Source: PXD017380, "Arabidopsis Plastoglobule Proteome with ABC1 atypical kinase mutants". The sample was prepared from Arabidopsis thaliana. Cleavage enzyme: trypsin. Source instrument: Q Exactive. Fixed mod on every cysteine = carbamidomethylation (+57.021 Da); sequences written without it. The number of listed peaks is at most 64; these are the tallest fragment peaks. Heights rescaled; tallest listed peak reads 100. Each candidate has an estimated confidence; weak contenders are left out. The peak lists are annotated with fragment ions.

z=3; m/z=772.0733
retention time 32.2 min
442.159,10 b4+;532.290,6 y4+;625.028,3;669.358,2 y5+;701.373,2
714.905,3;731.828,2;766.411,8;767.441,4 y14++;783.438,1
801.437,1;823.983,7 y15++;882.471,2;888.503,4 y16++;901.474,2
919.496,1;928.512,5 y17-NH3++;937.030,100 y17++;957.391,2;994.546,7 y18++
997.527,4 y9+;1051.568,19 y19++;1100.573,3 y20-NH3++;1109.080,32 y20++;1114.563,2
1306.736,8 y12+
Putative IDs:
- PDNDPELARPVIGGLTHPYPR (prob. 0.99)
PTMs: none
Error: +5.0 ppm
Explained intensity: 88%
Bond coverage: 11 of 20
Measured neutral mass: 2313.198 Da
Peptide ends: one end was not made by the enzyme